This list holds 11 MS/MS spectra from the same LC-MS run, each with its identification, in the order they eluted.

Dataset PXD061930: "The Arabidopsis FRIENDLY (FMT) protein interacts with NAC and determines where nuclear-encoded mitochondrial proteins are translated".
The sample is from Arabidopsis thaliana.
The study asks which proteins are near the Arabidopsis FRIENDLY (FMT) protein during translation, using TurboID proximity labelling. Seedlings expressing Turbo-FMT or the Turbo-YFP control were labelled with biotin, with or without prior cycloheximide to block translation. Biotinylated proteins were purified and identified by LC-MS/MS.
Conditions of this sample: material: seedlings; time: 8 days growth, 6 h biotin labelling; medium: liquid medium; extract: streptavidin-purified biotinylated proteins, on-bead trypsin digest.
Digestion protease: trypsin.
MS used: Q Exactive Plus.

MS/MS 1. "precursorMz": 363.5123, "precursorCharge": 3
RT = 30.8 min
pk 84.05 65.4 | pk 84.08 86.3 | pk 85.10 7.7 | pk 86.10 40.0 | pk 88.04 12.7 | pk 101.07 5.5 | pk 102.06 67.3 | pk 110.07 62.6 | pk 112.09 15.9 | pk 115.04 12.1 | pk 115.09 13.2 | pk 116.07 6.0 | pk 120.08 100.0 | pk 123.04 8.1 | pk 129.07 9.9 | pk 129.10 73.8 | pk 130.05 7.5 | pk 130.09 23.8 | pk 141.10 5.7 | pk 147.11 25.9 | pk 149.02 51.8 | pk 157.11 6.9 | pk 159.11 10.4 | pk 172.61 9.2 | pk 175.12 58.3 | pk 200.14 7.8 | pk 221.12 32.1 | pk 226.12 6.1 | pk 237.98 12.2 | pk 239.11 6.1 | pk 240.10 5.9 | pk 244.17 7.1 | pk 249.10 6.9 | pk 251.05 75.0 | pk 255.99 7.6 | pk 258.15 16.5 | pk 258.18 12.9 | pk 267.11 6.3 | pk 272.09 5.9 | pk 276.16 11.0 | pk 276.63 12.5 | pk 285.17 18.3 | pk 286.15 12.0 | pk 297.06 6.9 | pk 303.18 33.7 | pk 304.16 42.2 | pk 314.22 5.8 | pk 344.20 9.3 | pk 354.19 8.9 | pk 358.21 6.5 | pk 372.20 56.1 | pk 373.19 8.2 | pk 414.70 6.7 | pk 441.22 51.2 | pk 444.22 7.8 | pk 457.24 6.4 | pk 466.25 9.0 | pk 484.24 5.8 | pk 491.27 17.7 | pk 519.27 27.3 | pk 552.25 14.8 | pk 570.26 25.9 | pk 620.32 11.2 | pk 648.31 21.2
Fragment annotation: 175.12 is y_1, 304.16 is y_2, 441.22 is y_3, 221.12 is y_3^2+, 570.26 is y_4, 285.17 is b_2, 372.20 is b_3, 519.27 is b_4, 648.31 is b_5, 157.11 is y_1-18, 286.15 is y_2-18, 552.25 is y_4-18, 276.63 is y_4-18^2+, 354.19 is b_3-18, 344.20 is a_3, 491.27 is a_4, 84.05 is Imm-E-18, 101.07 is Imm-Q, 102.06 is Imm-E, 110.07 is Imm-H, 112.09 is Imm-R-17, 120.08 is Imm-F
Putative IDs:
1. RQSFEHER (near certain)

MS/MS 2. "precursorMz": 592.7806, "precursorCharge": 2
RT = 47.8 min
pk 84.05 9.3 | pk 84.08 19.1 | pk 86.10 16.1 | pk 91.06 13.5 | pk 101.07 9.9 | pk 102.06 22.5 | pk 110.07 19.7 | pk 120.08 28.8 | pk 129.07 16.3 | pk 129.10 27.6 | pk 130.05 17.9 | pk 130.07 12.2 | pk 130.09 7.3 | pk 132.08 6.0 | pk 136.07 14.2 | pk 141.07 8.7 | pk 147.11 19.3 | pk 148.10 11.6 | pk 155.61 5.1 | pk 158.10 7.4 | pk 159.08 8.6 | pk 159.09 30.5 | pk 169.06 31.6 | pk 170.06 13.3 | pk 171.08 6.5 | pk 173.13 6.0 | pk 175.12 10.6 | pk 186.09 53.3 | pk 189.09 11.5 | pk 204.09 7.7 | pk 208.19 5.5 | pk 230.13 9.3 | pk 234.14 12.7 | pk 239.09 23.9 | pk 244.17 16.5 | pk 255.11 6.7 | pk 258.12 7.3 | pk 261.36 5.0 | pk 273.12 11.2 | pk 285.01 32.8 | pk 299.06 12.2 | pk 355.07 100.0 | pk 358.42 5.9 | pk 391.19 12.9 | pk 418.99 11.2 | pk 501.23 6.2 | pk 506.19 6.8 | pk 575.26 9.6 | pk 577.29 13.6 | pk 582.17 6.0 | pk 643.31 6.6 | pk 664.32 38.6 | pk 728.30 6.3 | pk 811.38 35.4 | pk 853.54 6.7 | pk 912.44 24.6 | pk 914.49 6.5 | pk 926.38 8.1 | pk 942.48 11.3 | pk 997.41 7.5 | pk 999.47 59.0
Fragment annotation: 175.12 is y_1, 391.19 is y_3, 577.29 is y_5, 664.32 is y_6, 811.38 is y_7, 912.44 is y_8, 999.47 is y_9, 186.09 is b_2, 273.12 is b_3, 169.06 is b_2-17, 255.11 is b_3-18, 158.10 is a_2, 84.05 is Imm-E-18, 101.07 is Imm-Q, 102.06 is Imm-E, 120.08 is Imm-F
Putative IDs:
1. GQSTFSSVSER (near certain)

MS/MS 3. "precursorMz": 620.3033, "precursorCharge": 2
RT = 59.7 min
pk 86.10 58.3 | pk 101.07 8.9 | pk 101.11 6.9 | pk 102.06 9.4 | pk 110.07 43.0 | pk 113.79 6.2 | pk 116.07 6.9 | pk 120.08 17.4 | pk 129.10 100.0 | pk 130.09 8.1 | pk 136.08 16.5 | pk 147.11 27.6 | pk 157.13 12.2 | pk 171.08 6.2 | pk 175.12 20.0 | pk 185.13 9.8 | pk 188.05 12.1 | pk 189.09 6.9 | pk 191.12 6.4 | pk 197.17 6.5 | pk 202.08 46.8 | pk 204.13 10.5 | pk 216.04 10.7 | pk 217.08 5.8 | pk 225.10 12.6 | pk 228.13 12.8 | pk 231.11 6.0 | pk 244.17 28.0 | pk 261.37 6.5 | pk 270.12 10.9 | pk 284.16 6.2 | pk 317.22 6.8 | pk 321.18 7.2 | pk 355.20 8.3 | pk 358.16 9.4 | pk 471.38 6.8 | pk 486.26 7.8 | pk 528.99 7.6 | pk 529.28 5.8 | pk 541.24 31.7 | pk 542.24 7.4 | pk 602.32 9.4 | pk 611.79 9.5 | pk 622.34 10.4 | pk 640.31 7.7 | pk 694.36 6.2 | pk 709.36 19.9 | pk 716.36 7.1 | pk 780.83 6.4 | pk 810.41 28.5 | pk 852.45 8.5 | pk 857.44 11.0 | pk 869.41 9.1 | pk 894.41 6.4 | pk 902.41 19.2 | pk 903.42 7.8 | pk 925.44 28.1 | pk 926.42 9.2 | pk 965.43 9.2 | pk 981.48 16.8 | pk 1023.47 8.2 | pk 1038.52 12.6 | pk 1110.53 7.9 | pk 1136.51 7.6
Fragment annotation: 175.12 is y_1, 622.34 is y_6, 709.36 is y_7, 810.41 is y_8, 925.44 is y_9, 1038.52 is y_10, 202.08 is b_2, 611.79 is parent-17^2+, 86.10 is Imm-L/I, 136.08 is Imm-Y
Putative IDs:
1. SNLDTSGAGYVR (near certain)

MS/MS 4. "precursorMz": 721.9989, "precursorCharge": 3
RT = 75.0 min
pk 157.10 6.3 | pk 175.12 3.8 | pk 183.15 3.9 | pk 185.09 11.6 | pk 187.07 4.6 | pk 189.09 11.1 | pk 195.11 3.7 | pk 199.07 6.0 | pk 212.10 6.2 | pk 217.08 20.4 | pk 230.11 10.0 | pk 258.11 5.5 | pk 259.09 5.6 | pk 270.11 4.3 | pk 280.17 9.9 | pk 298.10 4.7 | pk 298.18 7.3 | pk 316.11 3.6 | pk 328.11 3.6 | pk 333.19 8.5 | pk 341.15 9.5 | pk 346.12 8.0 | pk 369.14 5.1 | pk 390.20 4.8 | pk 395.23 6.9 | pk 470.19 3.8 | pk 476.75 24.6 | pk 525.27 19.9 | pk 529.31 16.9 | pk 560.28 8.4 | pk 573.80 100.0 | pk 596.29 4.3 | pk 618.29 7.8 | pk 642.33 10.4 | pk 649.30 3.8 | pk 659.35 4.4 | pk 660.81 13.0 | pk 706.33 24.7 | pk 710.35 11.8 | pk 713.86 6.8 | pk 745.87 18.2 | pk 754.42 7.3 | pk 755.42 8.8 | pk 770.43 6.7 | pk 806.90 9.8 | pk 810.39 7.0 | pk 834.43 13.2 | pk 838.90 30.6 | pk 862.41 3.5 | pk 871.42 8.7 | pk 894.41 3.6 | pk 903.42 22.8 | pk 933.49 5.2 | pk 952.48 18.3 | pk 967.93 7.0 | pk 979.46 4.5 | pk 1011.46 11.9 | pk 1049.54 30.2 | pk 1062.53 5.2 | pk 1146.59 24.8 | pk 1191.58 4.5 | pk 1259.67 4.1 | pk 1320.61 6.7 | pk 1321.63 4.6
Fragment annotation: 175.12 is y_1, 649.30 is y_7, 706.33 is y_8, 834.43 is y_9, 933.49 is y_10, 1062.53 is y_11, 1191.58 is y_12, 596.29 is y_12^2+, 1320.61 is y_13, 660.81 is y_13^2+, 710.35 is y_14^2+, 745.87 is y_15^2+, 810.39 is y_16^2+, 838.90 is y_17^2+, 903.42 is y_18^2+, 967.93 is y_19^2+, 1011.46 is y_20^2+, 230.11 is b_3, 642.33 is y_8-64, 770.43 is y_9-64, 713.86 is y_15-64^2+, 806.90 is y_17-64^2+, 871.42 is y_18-64^2+, 894.41 is y_18-18^2+, 979.46 is y_20-64^2+, 212.10 is b_3-18, 341.15 is b_4-18, 470.19 is b_5-18, 258.11 is int GEA, 298.10 is int EEG-18, 316.11 is int EEG, 328.11 is int SEE-18, 346.12 is int SEE
Putative IDs:
1. AASEEGEAVEEEVKGGGGM[+15.9949]VGR (near certain)
Looks chimeric with: SPLPPPPNDPVASR, 2+, precursor 722.38. Ions: 185.09 is b_2, 298.18 is b_3, 395.23 is b_4, 529.31 is y_5, 952.48 is y_9, 1049.54 is y_10, 1146.59 is y_11, 1259.67 is y_12

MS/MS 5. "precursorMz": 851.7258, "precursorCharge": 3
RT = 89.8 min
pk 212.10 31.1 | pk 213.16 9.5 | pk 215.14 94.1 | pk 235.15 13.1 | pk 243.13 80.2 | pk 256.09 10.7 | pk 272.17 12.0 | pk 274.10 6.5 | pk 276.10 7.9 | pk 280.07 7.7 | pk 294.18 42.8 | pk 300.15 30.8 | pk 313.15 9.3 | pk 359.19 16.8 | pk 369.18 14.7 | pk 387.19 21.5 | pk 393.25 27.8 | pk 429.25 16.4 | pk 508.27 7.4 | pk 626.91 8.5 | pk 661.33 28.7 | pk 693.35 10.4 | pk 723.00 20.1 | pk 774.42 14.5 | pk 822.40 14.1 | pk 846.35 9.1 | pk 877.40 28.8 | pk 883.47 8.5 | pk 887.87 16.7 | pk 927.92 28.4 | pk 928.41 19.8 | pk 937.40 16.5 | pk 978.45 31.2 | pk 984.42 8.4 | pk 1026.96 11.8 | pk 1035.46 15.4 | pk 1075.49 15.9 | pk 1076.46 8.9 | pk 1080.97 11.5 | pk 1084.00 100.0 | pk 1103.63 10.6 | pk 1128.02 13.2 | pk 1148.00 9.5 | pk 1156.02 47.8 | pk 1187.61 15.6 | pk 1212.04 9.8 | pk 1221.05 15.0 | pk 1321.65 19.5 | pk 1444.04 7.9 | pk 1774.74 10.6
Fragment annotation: 294.18 is y_2, 393.25 is y_3, 508.27 is y_4, 693.35 is y_6, 822.40 is y_7, 1321.65 is y_11, 661.33 is y_11^2+, 877.40 is y_15^2+, 927.92 is y_16^2+, 978.45 is y_17^2+, 1035.46 is y_18^2+, 1084.00 is y_19^2+, 1156.02 is y_21^2+, 243.13 is b_2, 300.15 is b_3, 387.19 is b_4, 1080.97 is b_20^2+, 1026.96 is y_18-17^2+, 1075.49 is y_19-17^2+, 1212.04 is y_22-17^2+, 369.18 is b_4-18, 215.14 is a_2, 359.19 is a_4, 212.10 is int PN, 256.09 is int EGS-18, 274.10 is int EGS, 313.15 is int PNT
Putative IDs:
1. LEGSPNTTSETDLRDDENADVFK (near certain)

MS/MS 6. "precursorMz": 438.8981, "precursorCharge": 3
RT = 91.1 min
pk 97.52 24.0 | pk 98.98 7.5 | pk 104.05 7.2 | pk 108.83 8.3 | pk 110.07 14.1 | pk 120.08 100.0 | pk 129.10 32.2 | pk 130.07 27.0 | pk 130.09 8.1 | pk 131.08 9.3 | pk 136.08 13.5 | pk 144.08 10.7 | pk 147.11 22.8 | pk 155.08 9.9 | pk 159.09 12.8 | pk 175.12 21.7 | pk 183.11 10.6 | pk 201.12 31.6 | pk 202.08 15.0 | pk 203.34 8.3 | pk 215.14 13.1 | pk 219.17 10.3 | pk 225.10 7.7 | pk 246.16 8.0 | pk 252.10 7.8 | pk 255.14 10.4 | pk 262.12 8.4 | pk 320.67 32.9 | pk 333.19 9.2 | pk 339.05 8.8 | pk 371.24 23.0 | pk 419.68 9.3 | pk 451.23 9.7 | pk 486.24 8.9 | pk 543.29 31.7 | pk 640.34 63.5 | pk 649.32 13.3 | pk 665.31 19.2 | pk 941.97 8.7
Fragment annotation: 175.12 is y_1, 371.24 is y_3, 543.29 is y_5, 640.34 is y_6, 320.67 is y_6^2+, 262.12 is b_3, 255.14 is y_2-17, 155.08 is int PG, 202.08 is int SN, 120.08 is Imm-F
Putative IDs:
1. GGFVSNIPGDVPR (very likely)

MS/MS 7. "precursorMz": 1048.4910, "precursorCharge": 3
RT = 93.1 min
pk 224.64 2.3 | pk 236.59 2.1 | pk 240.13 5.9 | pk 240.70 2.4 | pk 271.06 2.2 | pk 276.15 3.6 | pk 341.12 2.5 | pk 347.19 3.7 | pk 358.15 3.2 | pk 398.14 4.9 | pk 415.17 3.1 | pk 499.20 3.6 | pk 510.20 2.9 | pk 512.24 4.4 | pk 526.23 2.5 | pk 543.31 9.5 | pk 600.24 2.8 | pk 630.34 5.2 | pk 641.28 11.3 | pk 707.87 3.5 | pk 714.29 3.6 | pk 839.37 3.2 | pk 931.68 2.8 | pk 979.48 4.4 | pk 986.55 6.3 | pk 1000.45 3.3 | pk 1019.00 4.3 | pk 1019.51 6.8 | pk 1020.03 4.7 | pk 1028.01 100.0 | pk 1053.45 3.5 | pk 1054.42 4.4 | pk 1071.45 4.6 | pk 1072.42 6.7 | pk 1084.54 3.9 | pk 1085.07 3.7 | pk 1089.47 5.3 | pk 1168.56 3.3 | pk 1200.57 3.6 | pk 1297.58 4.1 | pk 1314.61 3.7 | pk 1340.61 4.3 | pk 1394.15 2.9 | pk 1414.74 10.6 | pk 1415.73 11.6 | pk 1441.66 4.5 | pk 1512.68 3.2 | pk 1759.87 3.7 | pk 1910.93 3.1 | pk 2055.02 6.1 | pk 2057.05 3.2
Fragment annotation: 276.15 is y_2, 347.19 is y_3, 543.31 is y_5, 630.34 is y_6, 986.55 is y_9, 1414.74 is y_13, 707.87 is y_13^2+, 1759.87 is y_16, 979.48 is y_18^2+, 2055.02 is y_19, 1028.01 is y_19^2+, 1084.54 is y_20^2+, 1314.61 is y_24^2+, 358.15 is b_3, 415.17 is b_4, 1019.00 is y_19-18^2+, 1019.51 is y_19-17^2+, 341.12 is b_3-17, 398.14 is b_4-17, 499.20 is b_5-17, 600.24 is b_6-17, 1071.45 is b_10-18, 1072.42 is b_10-17, 1340.61 is b_25-18^2+, 512.24 is int PPTSE, 641.28 is int PPTSEE
Putative IDs:
1. GNWGTTEDDIPPTSEEPTTEVEKSPVAEK (very likely)

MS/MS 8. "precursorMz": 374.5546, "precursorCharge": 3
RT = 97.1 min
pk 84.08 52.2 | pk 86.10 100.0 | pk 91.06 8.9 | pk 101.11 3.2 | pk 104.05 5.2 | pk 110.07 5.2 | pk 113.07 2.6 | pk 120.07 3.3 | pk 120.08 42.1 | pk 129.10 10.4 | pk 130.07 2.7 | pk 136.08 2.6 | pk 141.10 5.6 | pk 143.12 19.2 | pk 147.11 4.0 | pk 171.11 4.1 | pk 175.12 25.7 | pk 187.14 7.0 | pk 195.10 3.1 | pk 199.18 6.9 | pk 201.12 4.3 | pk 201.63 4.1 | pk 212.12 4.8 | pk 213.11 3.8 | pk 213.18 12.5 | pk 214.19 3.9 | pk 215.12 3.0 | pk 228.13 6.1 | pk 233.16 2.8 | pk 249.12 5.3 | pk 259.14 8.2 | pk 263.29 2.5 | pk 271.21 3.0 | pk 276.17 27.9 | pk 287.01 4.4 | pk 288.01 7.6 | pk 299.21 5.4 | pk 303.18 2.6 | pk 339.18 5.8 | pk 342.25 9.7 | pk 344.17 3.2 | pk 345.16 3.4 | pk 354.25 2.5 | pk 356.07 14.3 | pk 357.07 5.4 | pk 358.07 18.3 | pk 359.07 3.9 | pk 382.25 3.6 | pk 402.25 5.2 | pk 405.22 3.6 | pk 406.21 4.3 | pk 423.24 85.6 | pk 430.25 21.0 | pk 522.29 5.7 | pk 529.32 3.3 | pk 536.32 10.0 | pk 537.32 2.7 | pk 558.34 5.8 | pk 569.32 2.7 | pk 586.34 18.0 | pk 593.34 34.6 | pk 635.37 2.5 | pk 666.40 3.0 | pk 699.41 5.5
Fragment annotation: 175.12 is y_1, 276.17 is y_2, 423.24 is y_3, 212.12 is y_3^2+, 536.32 is y_4, 593.34 is y_5, 299.21 is b_3, 430.25 is b_4, 529.32 is b_5, 586.34 is b_6, 259.14 is y_2-17, 405.22 is y_3-18, 406.21 is y_3-17, 141.10 is b_3-18^2+, 569.32 is b_6-17, 101.11 is a_1, 214.19 is a_2, 271.21 is a_3, 402.25 is a_4, 558.34 is a_6, 143.12 is int IG-28, 171.11 is int IG, 249.12 is int FT, 345.16 is int GMVG, 84.08 is Imm-K-17, 86.10 is Imm-L/I, 104.05 is Imm-M, 120.08 is Imm-F
Putative IDs:
1. KIGMVGLFTR (near certain)

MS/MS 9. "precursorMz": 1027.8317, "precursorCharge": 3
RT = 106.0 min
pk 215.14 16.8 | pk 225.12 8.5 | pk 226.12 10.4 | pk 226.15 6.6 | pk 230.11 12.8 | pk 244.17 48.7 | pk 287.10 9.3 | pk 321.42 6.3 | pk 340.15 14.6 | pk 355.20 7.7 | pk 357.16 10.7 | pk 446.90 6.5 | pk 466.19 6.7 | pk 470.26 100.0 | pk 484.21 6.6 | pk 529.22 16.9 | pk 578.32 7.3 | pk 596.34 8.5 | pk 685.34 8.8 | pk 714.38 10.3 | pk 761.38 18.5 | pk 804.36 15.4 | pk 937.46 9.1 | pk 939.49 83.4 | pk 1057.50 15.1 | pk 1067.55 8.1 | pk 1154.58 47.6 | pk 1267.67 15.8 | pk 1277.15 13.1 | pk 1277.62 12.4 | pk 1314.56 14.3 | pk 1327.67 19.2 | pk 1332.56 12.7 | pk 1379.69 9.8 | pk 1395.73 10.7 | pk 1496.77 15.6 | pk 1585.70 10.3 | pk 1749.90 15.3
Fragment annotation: 244.17 is y_2, 470.26 is y_4, 714.38 is y_6, 939.49 is y_8, 1067.55 is y_9, 1154.58 is y_10, 1267.67 is y_11, 1395.73 is y_12, 1496.77 is y_13, 1749.90 is y_16, 1277.15 is y_23^2+, 529.22 is b_5, 1332.56 is b_12, 1585.70 is b_15, 226.15 is y_2-18, 355.20 is y_3-18, 225.12 is b_2-18, 340.15 is b_3-18, 1314.56 is b_12-18, 215.14 is a_2, 226.12 is int QP, 230.11 is int TQ, 287.10 is int DGN, 357.16 is int PQM, 596.34 is int PGVTQI
Putative IDs:
1. EIDGNPDFSNKDPGVTQISQPQMIPEPK (very likely)

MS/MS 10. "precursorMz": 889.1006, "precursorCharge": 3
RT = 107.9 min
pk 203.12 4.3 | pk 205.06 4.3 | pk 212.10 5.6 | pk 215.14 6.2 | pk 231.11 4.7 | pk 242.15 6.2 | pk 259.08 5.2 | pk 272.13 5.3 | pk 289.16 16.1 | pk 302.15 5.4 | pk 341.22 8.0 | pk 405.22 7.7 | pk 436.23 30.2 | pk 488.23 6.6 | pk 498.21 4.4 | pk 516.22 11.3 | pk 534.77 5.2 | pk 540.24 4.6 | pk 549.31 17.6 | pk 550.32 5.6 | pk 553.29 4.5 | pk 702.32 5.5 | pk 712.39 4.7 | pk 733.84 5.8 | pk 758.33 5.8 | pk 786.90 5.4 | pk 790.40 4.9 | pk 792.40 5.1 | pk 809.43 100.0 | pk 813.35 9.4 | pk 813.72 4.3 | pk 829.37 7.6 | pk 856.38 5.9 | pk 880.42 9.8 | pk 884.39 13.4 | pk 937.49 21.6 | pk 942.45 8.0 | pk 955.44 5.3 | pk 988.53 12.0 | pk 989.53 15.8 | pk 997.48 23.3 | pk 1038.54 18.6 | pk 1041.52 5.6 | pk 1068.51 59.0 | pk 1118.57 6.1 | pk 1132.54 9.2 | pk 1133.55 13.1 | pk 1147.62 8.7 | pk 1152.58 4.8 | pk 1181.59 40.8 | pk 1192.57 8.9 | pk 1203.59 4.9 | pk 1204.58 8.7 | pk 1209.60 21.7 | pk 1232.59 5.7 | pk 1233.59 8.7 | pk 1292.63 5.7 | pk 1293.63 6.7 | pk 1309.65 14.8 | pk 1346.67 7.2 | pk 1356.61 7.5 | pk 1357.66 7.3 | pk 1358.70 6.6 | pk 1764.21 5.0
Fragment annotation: 289.16 is y_2, 436.23 is y_3, 549.31 is y_4, 712.39 is y_5, 809.43 is y_6, 405.22 is y_6^2+, 937.49 is y_7, 1038.54 is y_8, 1152.58 is y_9, 1209.60 is y_10, 1356.61 is y_11, 516.22 is b_4, 813.35 is b_7, 884.39 is b_8, 997.48 is b_9, 1068.51 is b_10, 534.77 is b_10^2+, 1181.59 is b_11, 1309.65 is b_12, 272.13 is y_2-17, 792.40 is y_6-17, 1192.57 is y_10-17, 733.84 is y_12-18^2+, 790.40 is y_13-18^2+, 498.21 is b_4-18, 1292.63 is b_12-17, 856.38 is b_16-17^2+, 488.23 is a_4, 205.06 is int M[+15.9949]G, 242.15 is int IQ, 1293.63 is b_12-17 M+1
Putative IDs:
1. YNTHPEAALAIQM[+15.9949]GNTQPYLFNR (near certain)

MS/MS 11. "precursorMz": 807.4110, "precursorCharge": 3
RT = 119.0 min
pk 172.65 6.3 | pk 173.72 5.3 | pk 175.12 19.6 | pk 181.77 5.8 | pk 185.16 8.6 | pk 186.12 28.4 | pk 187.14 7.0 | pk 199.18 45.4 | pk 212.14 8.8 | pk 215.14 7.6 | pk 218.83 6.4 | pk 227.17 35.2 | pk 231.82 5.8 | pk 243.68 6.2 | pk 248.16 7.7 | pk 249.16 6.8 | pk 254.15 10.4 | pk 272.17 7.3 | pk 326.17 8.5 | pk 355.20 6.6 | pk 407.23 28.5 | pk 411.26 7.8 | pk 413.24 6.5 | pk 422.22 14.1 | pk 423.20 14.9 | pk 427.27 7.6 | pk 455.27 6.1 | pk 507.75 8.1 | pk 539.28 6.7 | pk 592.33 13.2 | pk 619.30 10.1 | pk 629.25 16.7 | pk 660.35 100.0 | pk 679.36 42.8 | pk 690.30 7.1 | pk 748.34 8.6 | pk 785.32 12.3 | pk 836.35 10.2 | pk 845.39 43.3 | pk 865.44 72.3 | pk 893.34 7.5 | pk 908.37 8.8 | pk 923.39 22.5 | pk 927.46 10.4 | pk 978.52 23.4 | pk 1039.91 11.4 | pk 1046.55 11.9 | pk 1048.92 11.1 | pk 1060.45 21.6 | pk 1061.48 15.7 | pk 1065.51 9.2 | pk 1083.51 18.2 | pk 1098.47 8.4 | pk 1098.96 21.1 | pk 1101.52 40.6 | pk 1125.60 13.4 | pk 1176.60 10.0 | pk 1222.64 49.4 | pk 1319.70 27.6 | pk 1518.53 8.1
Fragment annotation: 248.16 is y_2, 422.22 is y_4, 592.33 is y_6, 679.36 is y_7, 865.44 is y_8, 978.52 is y_9, 1125.60 is y_10, 1222.64 is y_11, 1319.70 is y_12, 660.35 is y_12^2+, 927.46 is b_9, 507.75 is b_10^2+, 1101.52 is b_11, 1083.51 is b_11-18, 186.12 is int GK, 455.27 is int PPFI
Putative IDs:
1. LGKPPSSMESSPPFIWSGLSSTK (near certain)